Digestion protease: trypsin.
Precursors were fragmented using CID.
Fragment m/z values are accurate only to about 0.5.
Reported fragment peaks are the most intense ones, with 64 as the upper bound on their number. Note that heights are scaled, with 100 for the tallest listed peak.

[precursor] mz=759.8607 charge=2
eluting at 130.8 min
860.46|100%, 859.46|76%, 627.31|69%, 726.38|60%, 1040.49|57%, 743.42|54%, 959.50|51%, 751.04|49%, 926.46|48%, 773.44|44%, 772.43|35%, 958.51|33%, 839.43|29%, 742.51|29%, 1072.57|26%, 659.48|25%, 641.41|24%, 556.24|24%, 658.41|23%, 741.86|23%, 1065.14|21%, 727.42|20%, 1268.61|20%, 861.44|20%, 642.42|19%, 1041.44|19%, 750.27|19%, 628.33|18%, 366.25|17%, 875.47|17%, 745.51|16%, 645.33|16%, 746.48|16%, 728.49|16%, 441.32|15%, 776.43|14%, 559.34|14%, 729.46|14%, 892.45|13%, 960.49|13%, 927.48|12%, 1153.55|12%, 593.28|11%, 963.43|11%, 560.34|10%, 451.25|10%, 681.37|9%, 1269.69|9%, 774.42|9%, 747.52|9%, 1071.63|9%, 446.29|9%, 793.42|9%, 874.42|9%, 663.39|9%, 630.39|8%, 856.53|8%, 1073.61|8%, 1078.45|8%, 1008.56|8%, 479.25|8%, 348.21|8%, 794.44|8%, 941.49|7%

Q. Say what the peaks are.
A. 627.31 is y5; 726.38 is y6; 1040.49 is y9; 751.04 is parent-H2O²⁺; 926.46 is y8; 839.43 is y7; 556.24 is y4; 727.42 is y6 iso1; 1268.61 is y11; 1041.44 is y9 iso1; 628.33 is y5 iso1; 366.25 is b3; 875.47 is b8-NH3; 441.32 is y3; 776.43 is b7-NH3; 892.45 is b8; 927.48 is y8 iso1; 1153.55 is y10; 593.28 is b5; 963.43 is b9; 451.25 is a4; 1269.69 is y11 iso1; 793.42 is b7; 874.42 is b8-H2O; 1078.45 is b10; 479.25 is b4; 348.21 is b3-H2O

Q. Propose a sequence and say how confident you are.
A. YSDLNSLVADYMK - 99%